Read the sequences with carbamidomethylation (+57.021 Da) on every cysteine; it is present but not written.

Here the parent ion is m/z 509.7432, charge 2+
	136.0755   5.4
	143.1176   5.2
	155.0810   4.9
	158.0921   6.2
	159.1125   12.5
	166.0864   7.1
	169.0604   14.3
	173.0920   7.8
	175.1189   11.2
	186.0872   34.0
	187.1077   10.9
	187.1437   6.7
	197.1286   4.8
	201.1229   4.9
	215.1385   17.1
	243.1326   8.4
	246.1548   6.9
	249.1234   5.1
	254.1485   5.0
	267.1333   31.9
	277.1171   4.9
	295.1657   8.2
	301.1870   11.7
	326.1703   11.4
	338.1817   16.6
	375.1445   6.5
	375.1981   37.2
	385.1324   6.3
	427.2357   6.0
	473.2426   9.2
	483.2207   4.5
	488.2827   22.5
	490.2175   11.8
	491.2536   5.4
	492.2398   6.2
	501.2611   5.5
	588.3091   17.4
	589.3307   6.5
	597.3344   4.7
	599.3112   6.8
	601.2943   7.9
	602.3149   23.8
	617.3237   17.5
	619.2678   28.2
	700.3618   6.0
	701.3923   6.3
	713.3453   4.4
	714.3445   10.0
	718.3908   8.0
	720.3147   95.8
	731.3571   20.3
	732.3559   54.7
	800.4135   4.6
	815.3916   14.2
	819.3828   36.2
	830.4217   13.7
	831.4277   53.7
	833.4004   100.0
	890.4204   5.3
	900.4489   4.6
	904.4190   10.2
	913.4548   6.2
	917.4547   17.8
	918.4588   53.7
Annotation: 158.0921 (a2), 169.0604 (b2-NH3), 175.1189 (y1), 186.0872 (b2), 246.1548 (y2), 375.1981 (y3), 619.2678 (y5), 720.3147 (y6), 815.3916 (y7-H2O), 833.4004 (y7)
Possible sequences:
1) GQLTEDEAR	75%
2) GQLTDEEAR	20%
Another sequence also explains some of the peaks.
Measured neutral mass: 1017.472 Da

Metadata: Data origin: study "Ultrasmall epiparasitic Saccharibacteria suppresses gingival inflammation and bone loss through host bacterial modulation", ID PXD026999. Taxonomy: Schaalia odontolytica. Conditions of this sample: material: cell wall; medium: brain heart infusion (BHI) broth; time: 24 h growth; extract: mutanolysin-released cell wall proteins. Cleaved with trypsin. Instrument = Orbitrap Fusion.